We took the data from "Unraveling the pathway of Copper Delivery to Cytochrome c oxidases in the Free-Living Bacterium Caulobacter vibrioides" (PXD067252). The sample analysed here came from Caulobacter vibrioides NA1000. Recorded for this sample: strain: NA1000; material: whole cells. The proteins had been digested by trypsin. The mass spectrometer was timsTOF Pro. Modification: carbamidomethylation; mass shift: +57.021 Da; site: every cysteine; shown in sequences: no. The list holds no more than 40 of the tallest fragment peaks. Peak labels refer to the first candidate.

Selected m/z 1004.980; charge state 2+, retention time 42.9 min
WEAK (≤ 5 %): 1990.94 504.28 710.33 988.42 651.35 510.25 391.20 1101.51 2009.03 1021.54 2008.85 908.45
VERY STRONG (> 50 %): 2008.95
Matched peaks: 510.25 y4 | 710.33 y6 | 988.42 y8 | 1101.51 y9 | 391.20 b3 | 504.28 b4 | 651.35 b5 | 908.45 b7 | 1021.54 b8 | 2008.95 parent
Proposed peptides: {"FKDIFQEIYDAEYAEK": "90%"}
Monoisotopic mass: 2007.9466 Da
Intensity explained: 96%
Backbone bonds with an ion: 7 of 15
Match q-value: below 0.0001
Order not shown by the fragments: F1-D3, Q6-E7, Y9-D10, A11-E12, Y13-K16